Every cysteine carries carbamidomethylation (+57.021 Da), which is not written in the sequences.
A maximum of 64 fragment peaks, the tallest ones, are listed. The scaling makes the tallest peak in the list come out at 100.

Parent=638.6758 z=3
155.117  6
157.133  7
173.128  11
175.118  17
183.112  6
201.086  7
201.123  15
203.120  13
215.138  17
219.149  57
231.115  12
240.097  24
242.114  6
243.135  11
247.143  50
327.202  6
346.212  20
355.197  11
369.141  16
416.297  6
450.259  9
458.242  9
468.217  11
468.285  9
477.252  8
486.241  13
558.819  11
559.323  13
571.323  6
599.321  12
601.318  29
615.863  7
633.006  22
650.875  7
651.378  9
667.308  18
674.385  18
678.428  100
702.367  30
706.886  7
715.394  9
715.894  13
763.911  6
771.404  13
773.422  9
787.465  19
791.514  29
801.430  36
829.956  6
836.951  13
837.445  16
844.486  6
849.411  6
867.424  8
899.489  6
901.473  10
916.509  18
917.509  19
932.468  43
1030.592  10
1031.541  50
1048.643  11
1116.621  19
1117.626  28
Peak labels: 240.097 = b2-17, 633.006 = parent-17^3, 787.465 = y6, 917.509 = y7+i, 1116.621 = y9, 674.385 = y5, 667.308 = b6-18, 916.509 = y7, 175.118 = y1, 369.141 = b3-17, 715.894 = y12^2+i, 559.323 = y9^2+i, 558.819 = y9^2, 715.394 = y12^2, 651.378 = y11^2+i, 867.424 = b8-18, 706.886 = y12-17^2, 650.875 = y11^2, 416.297 = y3, 899.489 = y7-17
Proposed peptide: QQEVEAISLELEELKR - high, 99%
Modifications: none; Chemical formula: C82H140N22O30; Theoretical neutral mass: 1913.0106 Da; Precursor mass error: -2.6 ppm; Explained intensity: 26%; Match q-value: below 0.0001; Species: Cricetulus griseus; Residues the ladder does not order: Q1-V4, A6-I7, S8-L9, L14-K15

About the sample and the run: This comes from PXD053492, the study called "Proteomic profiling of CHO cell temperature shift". The specimen is from Cricetulus griseus. The sample: strain: CHO-K1 (monoclonal antibody producing); material: cells; medium: SFM-II; treatment: temperature shift to 31 °C. The peptides result from digestion with trypsin. These are HCD spectra acquired on Orbitrap Eclipse.